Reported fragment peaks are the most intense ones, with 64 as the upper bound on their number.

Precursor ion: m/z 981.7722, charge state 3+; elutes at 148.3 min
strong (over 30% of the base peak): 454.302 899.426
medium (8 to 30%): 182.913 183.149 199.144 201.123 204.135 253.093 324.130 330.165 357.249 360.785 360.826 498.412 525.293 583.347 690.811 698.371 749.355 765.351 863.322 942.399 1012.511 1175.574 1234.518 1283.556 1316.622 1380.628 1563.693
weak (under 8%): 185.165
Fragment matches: b(2) (201.123), int HD (253.093), int AHD (324.130), b(3) (330.165), y(3) (357.249), y(4) (454.302), y(5) (583.347), y(12)++ (690.811), y(6) (698.371), b(8) (899.426), b(9) (1012.511), b(10) (1175.574), y(11) (1283.556), y(12)-CH4SO (1316.622), b(14) (1563.693)
Match: SLEVFAHDIYGDTDPSGM[Oxidation]MYDEPPIK (prob. 50%); SLEVFAHDIYGDTDPSGMM[Oxidation]YDEPPIK (prob. 35%)
The doubt is over which residue is modified.
Taxon: Chlorobaculum tepidum; Neutral mass: 2942.295 Da

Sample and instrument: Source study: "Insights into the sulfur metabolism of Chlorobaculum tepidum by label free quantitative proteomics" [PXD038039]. organism=Chlorobaculum tepidum TLS. Experimental condition: material: whole cell lysate; time: 20 hours post incubation. The digesting enzyme was trypsin. Fragmentation | HCD.